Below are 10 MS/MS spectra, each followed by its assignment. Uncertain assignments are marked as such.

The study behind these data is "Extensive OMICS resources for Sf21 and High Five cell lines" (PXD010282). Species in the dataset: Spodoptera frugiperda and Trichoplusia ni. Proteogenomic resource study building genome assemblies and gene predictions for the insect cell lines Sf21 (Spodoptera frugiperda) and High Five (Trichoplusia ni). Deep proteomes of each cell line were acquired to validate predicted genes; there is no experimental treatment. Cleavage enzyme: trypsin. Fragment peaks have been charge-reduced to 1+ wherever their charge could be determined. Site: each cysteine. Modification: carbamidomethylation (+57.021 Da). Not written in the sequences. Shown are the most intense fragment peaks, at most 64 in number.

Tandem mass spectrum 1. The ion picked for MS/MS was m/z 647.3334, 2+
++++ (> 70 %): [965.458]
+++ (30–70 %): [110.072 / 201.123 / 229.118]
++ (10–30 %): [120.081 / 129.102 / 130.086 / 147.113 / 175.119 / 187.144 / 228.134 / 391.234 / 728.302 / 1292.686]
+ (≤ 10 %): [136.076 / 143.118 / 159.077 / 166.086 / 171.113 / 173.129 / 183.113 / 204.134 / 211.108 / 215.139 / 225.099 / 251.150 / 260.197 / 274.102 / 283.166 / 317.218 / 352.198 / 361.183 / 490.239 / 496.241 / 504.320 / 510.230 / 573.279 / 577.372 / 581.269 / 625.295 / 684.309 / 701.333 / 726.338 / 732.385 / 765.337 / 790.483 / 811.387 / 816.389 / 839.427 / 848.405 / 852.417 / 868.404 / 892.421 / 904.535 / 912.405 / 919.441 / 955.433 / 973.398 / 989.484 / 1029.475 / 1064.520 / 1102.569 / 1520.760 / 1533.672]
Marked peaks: none made
Match: unknown
Precursor neutral mass: 1292.652 Da

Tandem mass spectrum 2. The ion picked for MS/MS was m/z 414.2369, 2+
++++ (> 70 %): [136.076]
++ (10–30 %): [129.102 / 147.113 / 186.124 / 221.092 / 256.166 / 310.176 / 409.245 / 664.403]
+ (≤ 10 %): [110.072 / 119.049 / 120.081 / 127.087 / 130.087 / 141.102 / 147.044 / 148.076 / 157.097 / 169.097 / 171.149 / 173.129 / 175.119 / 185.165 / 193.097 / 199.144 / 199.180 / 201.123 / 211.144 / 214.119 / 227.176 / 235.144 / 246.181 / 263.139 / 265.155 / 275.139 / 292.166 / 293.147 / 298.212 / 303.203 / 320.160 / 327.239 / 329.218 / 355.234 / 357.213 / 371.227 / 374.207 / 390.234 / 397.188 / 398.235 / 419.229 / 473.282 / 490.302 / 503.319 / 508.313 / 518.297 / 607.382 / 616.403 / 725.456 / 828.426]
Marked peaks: 147.113 -> y1 +K, 310.176 -> y2 +Y, 409.245 -> y3 +V, 508.313 -> y4 +V, 607.382 -> y5 +V, 664.403 -> y6 +G, 221.092 -> b2 +YG, 320.160 -> b3 +V, 419.229 -> b4 +V, 518.297 -> b5 +V, 129.102 -> y1-H2O, 130.087 -> y1-NH3, 293.147 -> y2-NH3, 490.302 -> y4-H2O, 193.097 -> a2, 292.166 -> a3, 157.097 -> internal GV, 171.149 -> internal VV-CO, 199.144 -> internal VV, 235.144 -> internal VY-CO, 256.166 -> internal GVV, 263.139 -> internal VY, 298.212 -> internal VVV, 355.234 -> internal GVVV, 136.076 -> immonium Y
Match: YGVVVYK
Match probability: 95%
Modified residues: none
Molecular formula: C41H62N8O10
Theoretical neutral mass: 826.4589 Da
Cleavages seen: 6 of 6
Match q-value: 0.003
Precursor neutral mass: 826.459 Da

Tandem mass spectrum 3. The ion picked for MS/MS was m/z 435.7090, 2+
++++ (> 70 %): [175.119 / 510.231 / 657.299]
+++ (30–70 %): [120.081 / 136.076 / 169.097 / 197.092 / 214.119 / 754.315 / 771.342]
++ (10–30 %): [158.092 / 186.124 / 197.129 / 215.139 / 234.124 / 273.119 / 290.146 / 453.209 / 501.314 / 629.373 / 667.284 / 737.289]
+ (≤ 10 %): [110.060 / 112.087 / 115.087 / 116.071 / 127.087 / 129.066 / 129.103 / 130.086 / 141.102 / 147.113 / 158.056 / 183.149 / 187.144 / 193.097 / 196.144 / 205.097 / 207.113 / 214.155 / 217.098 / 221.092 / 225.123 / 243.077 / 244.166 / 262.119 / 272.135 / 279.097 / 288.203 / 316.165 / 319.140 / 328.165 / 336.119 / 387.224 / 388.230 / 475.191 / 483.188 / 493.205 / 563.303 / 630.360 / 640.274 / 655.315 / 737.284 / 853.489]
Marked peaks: 175.119 -> y1 +R, 290.146 -> y2 +D, 453.209 -> y3 +Y, 510.231 -> y4 +G, 657.299 -> y5 +F, 771.342 -> y6 +N, 214.119 -> b2 +VN, 158.092 -> y1-NH3, 272.135 -> y2-H2O, 273.119 -> y2-NH3, 493.205 -> y4-NH3, 640.274 -> y5-NH3, 754.315 -> y6-NH3, 197.092 -> b2-NH3, 186.124 -> a2, 193.097 -> internal GY-CO, 205.097 -> internal FG, 221.092 -> internal GY, 234.124 -> internal NF-CO, 262.119 -> internal NF, 279.097 -> internal YD, 319.140 -> internal NFG, 336.119 -> internal GYD, 483.188 -> internal FGYD, 112.087 -> immonium R-NH3, 120.081 -> immonium F, 136.076 -> immonium Y
Match: VNFGYDR
Match probability: 98%
Modified residues: none
Molecular formula: C39H55N11O12
Theoretical neutral mass: 869.4032 Da
Cleavages seen: 6 of 6
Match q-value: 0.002
Precursor neutral mass: 869.403 Da

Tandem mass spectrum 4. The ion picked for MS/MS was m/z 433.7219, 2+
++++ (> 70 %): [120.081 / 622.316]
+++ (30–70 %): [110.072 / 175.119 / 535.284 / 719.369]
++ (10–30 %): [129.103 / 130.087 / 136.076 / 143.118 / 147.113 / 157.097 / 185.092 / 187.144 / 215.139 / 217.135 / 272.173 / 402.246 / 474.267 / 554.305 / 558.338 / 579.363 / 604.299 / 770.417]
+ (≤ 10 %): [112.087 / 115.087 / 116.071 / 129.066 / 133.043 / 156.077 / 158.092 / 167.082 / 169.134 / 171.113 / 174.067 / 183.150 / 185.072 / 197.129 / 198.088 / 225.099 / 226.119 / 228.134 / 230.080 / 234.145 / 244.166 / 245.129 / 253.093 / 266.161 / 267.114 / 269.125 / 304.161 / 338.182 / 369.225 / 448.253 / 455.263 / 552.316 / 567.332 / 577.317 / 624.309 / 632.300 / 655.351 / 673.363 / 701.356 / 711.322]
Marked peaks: 175.119 -> y1 +R, 448.253 -> y4 +SSV, 535.284 -> y5 +S, 622.316 -> y6 +S, 719.369 -> y7 +P, 245.129 -> b2 +FP, 158.092 -> y1-NH3, 701.356 -> y7-H2O, 217.135 -> a2, 157.097 -> internal PS-CO, 167.082 -> internal PS-H2O, 185.092 -> internal PS, 112.087 -> immonium R-NH3, 120.081 -> immonium F
Match: FPSSSSVR
Match probability: 90%
Modified residues: none
Molecular formula: C37H59N11O13
Theoretical neutral mass: 865.4294 Da
Cleavages seen: 5 of 7
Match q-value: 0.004
Precursor neutral mass: 865.429 Da

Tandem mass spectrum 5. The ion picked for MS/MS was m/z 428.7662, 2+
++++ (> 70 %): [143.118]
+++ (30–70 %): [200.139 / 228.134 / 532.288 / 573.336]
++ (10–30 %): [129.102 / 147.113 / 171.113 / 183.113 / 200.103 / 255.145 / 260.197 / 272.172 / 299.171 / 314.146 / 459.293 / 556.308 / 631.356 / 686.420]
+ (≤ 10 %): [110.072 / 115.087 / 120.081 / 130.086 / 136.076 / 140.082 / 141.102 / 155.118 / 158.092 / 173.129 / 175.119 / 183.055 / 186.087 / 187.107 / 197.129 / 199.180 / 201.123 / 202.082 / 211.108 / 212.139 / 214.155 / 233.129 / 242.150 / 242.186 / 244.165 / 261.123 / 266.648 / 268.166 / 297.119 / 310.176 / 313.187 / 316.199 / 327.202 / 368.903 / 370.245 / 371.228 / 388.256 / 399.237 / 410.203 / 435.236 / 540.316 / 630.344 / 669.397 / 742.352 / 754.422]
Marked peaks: 147.113 -> y1 +K, 260.197 -> y2 +I, 388.256 -> y3 +Q, 459.293 -> y4 +A, 573.336 -> y5 +N, 686.420 -> y6 +L, 171.113 -> b2 +GL, 129.102 -> y1-H2O, 130.086 -> y1-NH3, 242.186 -> y2-H2O, 370.245 -> y3-H2O, 371.228 -> y3-NH3, 556.308 -> y5-NH3, 669.397 -> y6-NH3, 143.118 -> a2, 158.092 -> internal NA-CO, 186.087 -> internal NA, 200.103 -> internal AQ, 200.139 -> internal LN-CO, 214.155 -> internal QI-CO, 228.134 -> internal LN, 242.150 -> internal QI, 299.171 -> internal LNA, 313.187 -> internal AQI, 314.146 -> internal NAQ
Match: GLLNAQIK
Match probability: 95%
Modified residues: none
Molecular formula: C38H69N11O11
Theoretical neutral mass: 855.5178 Da
Cleavages seen: 6 of 7
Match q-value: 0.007
Precursor neutral mass: 855.518 Da

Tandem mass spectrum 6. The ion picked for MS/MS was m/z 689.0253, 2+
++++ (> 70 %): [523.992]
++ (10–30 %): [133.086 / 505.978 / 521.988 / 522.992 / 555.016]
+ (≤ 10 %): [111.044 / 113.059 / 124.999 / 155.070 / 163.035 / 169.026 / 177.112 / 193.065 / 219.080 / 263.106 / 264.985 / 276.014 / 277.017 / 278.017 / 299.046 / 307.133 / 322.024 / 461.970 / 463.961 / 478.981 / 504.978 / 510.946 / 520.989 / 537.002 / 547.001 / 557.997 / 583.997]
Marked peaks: none made
Match: no reliable match
Precursor neutral mass: 1376.036 Da

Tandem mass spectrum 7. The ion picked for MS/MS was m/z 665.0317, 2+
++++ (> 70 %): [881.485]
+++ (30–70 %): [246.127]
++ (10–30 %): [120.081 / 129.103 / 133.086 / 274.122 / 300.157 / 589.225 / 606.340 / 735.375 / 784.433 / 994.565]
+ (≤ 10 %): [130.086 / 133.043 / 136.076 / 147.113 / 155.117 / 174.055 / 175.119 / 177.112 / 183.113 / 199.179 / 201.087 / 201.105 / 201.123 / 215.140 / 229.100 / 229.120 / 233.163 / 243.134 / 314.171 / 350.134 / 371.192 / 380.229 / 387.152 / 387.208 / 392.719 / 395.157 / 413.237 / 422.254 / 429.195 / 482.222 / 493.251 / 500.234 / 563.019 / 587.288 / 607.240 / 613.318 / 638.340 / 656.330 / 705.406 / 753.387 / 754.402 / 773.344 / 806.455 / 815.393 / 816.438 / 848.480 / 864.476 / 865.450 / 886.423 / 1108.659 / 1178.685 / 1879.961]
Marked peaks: none made
Match: unknown
Precursor neutral mass: 1328.049 Da

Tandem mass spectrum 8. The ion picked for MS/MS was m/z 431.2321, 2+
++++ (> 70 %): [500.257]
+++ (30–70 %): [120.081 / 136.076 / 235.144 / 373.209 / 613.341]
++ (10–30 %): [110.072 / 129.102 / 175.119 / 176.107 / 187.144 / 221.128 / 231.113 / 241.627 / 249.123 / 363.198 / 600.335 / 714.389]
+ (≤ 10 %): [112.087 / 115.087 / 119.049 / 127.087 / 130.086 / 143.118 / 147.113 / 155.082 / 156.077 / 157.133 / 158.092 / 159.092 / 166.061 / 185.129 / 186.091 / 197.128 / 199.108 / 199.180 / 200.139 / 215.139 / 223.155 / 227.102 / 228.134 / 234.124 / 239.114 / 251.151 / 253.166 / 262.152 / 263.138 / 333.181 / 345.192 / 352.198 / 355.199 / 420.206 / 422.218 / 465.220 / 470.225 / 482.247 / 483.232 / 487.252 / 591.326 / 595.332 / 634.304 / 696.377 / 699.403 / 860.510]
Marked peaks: 175.119 -> y1 +R, 363.198 -> y3 +ST, 500.257 -> y4 +H, 613.341 -> y5 +L, 714.389 -> y6 +T, 249.123 -> b2 +FT, 158.092 -> y1-NH3, 345.192 -> y3-H2O, 482.247 -> y4-H2O, 483.232 -> y4-NH3, 241.627 -> y4-H2O++, 595.332 -> y5-H2O, 696.377 -> y6-H2O, 231.113 -> b2-H2O, 221.128 -> a2, 187.144 -> internal TL-CO, 197.128 -> internal TL-H2O, 215.139 -> internal TL, 223.155 -> internal LH-CO, 251.151 -> internal LH, 352.198 -> internal TLH, 110.072 -> immonium H, 112.087 -> immonium R-NH3, 120.081 -> immonium F
Match: FTLHSTR
Match probability: 90%
Modified residues: none
Molecular formula: C38H60N12O11
Theoretical neutral mass: 860.4505 Da
Cleavages seen: 5 of 6
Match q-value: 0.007
Precursor neutral mass: 860.450 Da

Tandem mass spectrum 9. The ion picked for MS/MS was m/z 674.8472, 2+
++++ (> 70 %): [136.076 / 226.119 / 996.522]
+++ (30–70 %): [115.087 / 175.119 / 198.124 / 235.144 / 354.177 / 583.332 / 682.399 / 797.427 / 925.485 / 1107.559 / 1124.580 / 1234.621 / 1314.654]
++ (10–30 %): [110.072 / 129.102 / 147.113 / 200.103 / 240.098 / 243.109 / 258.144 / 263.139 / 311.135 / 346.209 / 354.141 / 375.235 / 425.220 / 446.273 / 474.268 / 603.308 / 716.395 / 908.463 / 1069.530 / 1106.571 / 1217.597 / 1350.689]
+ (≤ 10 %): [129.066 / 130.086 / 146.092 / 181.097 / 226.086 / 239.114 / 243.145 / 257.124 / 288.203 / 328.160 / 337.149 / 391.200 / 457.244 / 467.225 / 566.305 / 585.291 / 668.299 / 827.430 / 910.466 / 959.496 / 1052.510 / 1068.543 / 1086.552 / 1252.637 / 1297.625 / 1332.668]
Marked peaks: none made
Match: no confident match
Precursor neutral mass: 1347.680 Da

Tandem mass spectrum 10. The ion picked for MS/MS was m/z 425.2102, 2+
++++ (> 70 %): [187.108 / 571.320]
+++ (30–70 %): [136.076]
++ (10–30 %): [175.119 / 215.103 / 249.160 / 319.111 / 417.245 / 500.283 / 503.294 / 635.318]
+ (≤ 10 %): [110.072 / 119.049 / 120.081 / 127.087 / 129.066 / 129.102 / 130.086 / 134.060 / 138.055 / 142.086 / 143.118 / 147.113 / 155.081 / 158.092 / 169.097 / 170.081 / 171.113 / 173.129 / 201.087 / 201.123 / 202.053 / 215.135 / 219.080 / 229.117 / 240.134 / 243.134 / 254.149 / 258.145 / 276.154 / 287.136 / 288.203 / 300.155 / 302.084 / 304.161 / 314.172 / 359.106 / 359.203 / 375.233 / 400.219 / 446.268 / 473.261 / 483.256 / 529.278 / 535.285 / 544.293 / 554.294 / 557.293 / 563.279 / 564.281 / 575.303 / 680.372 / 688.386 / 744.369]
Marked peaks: 175.119 -> y1 +R, 304.161 -> y2 +E, 417.245 -> y3 +L, 564.281 -> y4 +M[Oxidation], 635.318 -> y5 +A, 215.103 -> b2 +DV, 158.092 -> y1-NH3, 287.136 -> y2-NH3, 400.219 -> y3-NH3, 500.283 -> y4-CH4SO, 571.320 -> y5-CH4SO, 187.108 -> a2, 258.145 -> a3
Match: DVAM[Oxidation]LER
Match probability: 90%
Modified residues: oxidation on M4
Molecular formula: C34H60N10O13S
Theoretical neutral mass: 848.4062 Da
Cleavages seen: 5 of 6
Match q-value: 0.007
Precursor neutral mass: 848.406 Da